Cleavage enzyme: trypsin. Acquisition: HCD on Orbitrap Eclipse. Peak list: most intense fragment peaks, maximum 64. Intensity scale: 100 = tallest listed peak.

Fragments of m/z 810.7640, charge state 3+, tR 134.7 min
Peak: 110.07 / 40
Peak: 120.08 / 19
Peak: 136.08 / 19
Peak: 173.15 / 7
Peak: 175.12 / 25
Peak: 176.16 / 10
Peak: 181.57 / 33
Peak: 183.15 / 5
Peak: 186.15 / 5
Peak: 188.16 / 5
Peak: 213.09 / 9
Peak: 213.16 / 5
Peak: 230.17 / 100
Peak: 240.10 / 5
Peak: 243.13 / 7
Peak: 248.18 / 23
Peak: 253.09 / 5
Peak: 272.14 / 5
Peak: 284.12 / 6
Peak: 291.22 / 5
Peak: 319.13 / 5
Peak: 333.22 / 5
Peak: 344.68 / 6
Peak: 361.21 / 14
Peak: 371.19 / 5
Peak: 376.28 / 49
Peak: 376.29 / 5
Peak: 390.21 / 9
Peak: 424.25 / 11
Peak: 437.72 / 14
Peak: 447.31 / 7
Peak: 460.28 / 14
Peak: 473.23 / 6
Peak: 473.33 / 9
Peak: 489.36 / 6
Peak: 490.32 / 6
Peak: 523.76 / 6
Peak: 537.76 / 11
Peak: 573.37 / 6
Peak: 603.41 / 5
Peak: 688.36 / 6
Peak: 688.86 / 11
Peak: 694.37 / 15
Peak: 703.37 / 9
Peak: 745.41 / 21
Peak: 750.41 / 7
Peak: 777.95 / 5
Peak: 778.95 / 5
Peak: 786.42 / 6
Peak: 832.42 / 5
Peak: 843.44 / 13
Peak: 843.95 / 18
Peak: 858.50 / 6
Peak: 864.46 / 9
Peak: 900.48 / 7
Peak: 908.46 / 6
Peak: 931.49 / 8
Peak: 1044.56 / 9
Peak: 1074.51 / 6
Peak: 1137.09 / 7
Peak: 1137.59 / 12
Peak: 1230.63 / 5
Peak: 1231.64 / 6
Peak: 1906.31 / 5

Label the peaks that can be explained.
y1 at 175.12, intact tag at 230.17, y2-NH3 at 272.14, a1 at 333.22, b1 at 361.21, y3 at 390.21, b2 at 460.28, b3 at 573.37, y6 at 703.37, b5 at 745.41, b12 2+ at 750.41, y7 at 832.42, y15 2+ at 843.44, y15 2+ 13C at 843.95, b6 at 858.50, b14 2+ at 864.46, y8 at 931.49, b8 at 1044.56, y11 at 1230.63, y11 13C at 1231.64

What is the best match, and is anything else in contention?
(tmt)-MVLGDIADRDAIVEALETNR - secure, 99%

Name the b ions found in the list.
b1, b2, b3, b5, b6, b8, b12 and b14.

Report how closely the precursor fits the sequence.
The error is -3.5 ppm relative to the theoretical m/z of 810.7668.

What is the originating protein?
SNF-related serine/threonine-protein kinase (Snrk, Q8VDU5), residues 302 to 321.

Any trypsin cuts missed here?
1, located after R9.